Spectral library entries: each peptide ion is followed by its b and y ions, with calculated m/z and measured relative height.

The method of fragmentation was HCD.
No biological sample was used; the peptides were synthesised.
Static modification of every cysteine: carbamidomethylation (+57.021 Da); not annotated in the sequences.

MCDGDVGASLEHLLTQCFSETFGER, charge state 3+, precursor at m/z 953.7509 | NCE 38
175.119 504 y1
292.078 741 b2
304.162 54 y2
361.183 256 y3
407.105 275 b3
464.127 67 b4
508.251 231 y4
579.154 309 b5
609.299 492 y5
636.753 30 b12²⁺
678.222 30 b6
738.342 184 y6
825.374 480 y7
862.907 153 y14²⁺
927.428 35 y15²⁺
972.442 390 y8
1027.486 50 y17²⁺
1063.005 28 y18²⁺
1091.515 131 y19²⁺
1132.473 533 y9
1141.050 39 y20²⁺
1227.074 60 y22²⁺
1260.531 396 y10
1284.587 61 y23²⁺
1361.579 999 y11
1364.603 51 y24²⁺
1385.582 27 b13
1474.663 981 y12
1587.747 434 y13
1724.806 172 y14
1853.849 72 y15

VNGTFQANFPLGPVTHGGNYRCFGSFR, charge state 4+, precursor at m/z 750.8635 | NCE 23
136.074 198 imm Y
175.119 99 y1
214.119 335 b2
271.140 170 b3
372.188 156 b4
519.256 66 b5
520.237 60 y13³⁺
585.611 198 y15³⁺
604.618 300 y16³⁺
632.288 38 y10²⁺
642.313 136 y17³⁺
647.315 163 b6
660.799 111 y11²⁺
674.664 999 y18³⁺
718.352 195 b7
729.328 254 y12²⁺
743.371 276 b21³⁺
761.701 123 y20³⁺
779.852 175 y13²⁺
785.380 270 y21³⁺
828.066 98 y22³⁺
829.386 174 y14²⁺
832.395 179 b8
877.089 113 y23³⁺
877.913 391 y15²⁺
906.423 541 y16²⁺
929.441 87 y7
929.778 113 y25³⁺
954.971 57 b19²⁺
962.965 177 y17²⁺
979.463 218 b9
1011.492 821 y18²⁺
1085.026 70 y19²⁺
1177.566 57 y21²⁺

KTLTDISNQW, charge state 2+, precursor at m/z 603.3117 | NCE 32
205.097 898 y1
230.150 101 b2
333.156 218 y2
343.234 173 b3
380.216 65 b7²⁺
437.237 131 b8²⁺
444.282 162 b4
447.199 38 y3
501.267 103 b9²⁺
534.231 34 y4
559.309 760 b5
672.393 999 b6
759.425 431 b7
873.468 481 b8
1001.526 608 b9